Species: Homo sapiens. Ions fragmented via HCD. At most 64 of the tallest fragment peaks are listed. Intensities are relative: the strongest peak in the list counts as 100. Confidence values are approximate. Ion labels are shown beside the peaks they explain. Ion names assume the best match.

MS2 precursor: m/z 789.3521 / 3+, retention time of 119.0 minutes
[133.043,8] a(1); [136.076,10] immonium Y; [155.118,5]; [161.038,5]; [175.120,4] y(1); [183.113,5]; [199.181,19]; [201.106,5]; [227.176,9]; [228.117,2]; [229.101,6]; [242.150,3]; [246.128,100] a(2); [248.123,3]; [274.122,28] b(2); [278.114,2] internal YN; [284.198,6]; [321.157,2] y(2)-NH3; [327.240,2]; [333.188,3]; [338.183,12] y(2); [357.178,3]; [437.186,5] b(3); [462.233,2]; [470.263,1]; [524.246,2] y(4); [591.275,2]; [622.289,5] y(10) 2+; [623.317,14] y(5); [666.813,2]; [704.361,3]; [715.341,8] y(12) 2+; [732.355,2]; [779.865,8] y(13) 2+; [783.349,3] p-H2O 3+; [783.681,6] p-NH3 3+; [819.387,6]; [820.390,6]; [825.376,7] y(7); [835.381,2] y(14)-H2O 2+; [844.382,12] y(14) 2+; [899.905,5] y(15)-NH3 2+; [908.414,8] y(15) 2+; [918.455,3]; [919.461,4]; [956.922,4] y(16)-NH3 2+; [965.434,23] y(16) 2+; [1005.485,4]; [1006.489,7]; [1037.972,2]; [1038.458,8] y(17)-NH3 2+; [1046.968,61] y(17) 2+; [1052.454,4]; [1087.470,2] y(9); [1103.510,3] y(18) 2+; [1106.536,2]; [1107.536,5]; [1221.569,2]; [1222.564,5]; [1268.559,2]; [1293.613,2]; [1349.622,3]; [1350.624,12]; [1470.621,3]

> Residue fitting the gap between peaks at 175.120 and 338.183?
For a gap of 163.063, the match is tyrosine (Y), with residue mass 163.063.

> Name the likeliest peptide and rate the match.
C[Carbamidomethyl]IYNQEESVRFDSDVGEYR
Reliability: 0.99

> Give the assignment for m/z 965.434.
It is y(16) 2+ at m/z 965.434: the last 16 residues (NQEESVRFDSDVGEYR), charge 2+.

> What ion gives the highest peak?
What appears at m/z 246.128 is a(2), namely the first 2 residues (CI), charge 1+, minus CO.

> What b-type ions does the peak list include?
b2 and b3.

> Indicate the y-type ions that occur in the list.
y1, y2, y4, y5, y7, y9, y10, y12, y13, y14, y15, y16, y17 and y18.